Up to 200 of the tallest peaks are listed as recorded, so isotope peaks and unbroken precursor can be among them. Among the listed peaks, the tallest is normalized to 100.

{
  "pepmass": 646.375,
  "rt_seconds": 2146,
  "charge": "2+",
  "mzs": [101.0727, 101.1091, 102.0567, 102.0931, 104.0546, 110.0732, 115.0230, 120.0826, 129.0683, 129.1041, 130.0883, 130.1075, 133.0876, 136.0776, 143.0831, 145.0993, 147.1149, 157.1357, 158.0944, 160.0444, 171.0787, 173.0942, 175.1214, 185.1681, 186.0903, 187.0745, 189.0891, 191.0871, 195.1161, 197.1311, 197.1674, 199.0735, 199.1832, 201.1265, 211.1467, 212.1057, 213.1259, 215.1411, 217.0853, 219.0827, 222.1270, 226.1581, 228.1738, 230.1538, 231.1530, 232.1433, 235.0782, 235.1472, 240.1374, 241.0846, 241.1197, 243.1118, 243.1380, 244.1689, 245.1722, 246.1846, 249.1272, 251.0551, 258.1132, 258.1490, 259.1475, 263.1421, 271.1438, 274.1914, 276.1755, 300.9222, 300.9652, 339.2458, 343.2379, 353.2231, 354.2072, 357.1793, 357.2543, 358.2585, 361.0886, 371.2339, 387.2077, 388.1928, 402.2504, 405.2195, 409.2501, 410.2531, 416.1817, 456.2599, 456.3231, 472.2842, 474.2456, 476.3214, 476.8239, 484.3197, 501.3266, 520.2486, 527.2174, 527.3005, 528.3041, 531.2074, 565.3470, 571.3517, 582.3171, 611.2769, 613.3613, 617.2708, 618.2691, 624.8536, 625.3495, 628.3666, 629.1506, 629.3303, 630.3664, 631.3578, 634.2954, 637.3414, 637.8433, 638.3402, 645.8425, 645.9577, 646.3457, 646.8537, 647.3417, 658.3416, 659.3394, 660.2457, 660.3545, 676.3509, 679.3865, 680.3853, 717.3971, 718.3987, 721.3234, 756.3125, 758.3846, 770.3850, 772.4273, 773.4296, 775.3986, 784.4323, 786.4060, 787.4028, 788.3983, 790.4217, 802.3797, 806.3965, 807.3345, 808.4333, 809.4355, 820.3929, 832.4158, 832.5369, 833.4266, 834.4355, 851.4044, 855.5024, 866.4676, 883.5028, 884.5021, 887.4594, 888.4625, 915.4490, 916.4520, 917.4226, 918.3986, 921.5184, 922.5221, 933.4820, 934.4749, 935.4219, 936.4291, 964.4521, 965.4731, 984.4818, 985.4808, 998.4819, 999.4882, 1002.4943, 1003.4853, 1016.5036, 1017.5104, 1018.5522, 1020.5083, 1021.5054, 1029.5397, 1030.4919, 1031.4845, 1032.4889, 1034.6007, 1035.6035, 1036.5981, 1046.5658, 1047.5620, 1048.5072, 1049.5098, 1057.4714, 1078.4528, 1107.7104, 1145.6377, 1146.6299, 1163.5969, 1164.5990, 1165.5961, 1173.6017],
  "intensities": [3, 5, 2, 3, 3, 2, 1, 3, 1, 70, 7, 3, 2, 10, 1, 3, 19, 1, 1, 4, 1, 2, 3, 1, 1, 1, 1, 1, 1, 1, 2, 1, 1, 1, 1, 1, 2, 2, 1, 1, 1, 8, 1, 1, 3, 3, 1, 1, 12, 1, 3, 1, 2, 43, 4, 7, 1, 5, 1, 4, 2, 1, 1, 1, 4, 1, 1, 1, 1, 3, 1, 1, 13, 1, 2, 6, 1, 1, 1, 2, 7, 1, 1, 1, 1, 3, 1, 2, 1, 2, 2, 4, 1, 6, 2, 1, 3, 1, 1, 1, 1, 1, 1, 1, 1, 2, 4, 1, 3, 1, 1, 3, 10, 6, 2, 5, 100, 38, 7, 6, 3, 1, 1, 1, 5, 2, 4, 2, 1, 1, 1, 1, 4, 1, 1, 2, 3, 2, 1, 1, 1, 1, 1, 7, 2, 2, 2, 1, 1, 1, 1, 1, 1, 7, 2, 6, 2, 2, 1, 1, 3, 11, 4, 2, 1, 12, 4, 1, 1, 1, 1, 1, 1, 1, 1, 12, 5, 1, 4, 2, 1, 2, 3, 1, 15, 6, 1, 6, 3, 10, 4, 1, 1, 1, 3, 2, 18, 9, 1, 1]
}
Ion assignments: y1 +K at 147.11, y2 +V at 246.18, y3 +Y at 409.25, y5 +GV at 565.35, y6 +N at 679.39, y7 +E at 808.43, y8 +L at 921.52, y9 +I at 1034.60, b2 +KE at 258.15, b3 +I at 371.23, b4 +L at 484.32, b5 +E at 613.36, b7 +NG at 784.43, b8 +V at 883.50, b9 +Y at 1046.57, b10 +V at 1145.64, y1-18 at 129.10, y1-17 at 130.09, y2-18 at 228.17, y7-18 at 790.42, b2-18 at 240.14, b2-17 at 241.12, b3-18 at 353.22, b3-17 at 354.21, b8-17 at 866.47, b9-17 at 1029.54, a1 at 101.11, a2 at 230.15, a3 at 343.24, a4 at 456.32, a8 at 855.50, int. NGV at 271.14, int. LEN at 357.18, immonium E at 102.06, immonium Y at 136.08, y1-18+i at 130.11, y3+i at 410.25, y6+i at 680.39, y7+i at 809.44, b8+i at 884.50, y8+i at 922.52, y9+i at 1035.60, y9+2i at 1036.60, b9+i at 1047.56
First choice: KEILENGVYVK (prob. 99%)
Modifications: none; Calculated mass: 1290.7184 Da; Intensity explained: 32%; Backbone bonds with an ion: 9 of 10; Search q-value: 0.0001; Protein match: UDP-N-acetylmuramoylalanine--D-glutamate ligase (murD, A0A7Z8CWW4); Location: 248-258; Neutral mass: 1290.735 Da; Stretches of unproven order: K1-E2
Likely also present: KFEDNSVDLPK, charge 2, m/z 646.34; its peaks: y2 at 244.17, b2 at 276.18, y3 at 357.25, b3 at 405.22, y4 at 472.28, b4 at 520.25, y5 at 571.35, b5 at 634.30, b6 at 721.32, y7 at 772.43, b7 at 820.39, y8 at 887.46, b8 at 935.42, y9 at 1016.50, b9 at 1048.51

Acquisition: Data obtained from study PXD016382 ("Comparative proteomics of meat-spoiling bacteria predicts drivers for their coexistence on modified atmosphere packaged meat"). Sample conditions: material: bacterial cells; medium: meat simulation medium; time: exponential growth phase. The proteins were cleaved with trypsin. Mass spectrometer: Q Exactive HF-X. Fragmentation method: HCD.